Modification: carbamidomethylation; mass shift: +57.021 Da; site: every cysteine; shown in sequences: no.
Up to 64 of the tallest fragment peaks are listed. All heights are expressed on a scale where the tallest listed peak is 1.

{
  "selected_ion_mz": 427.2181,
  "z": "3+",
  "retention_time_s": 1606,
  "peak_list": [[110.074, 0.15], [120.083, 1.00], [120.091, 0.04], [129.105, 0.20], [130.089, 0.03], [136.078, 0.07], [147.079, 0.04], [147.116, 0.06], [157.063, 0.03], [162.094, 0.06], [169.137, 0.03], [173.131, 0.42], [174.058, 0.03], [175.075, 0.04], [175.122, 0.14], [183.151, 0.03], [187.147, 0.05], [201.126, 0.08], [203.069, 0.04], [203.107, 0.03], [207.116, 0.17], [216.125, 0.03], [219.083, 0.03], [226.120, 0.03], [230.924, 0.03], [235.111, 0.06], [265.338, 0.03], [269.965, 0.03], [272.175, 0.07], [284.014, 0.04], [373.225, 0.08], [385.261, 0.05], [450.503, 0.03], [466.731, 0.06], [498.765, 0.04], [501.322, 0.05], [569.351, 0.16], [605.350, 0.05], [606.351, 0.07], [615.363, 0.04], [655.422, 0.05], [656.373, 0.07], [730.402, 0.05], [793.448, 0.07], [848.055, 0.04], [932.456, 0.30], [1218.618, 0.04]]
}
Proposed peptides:
1) FSISDN[Deamidated]NKTPR (prob. 0.95)
Modifications: deamidation on N6
Precursor error: +9.4 ppm
Intensity explained: 59%
Backbone bonds with an ion: 7 of 10
Residues the ladder does not order: F1-S2, S4-N6
Ion assignments: 120.083 is imm. F, 173.131 is SI-CO internal, 932.456 is y8, 207.116 is a2, 175.122 is y1, 201.126 is SI internal, 373.225 is y3, 272.175 is y2, 466.731 is y8(2+), 235.111 is b2, 501.322 is y4, 615.363 is y5, 203.069 is SD internal, 175.075 is SD-CO internal

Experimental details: The specimen is from Homo sapiens. Fragmentation by HCD.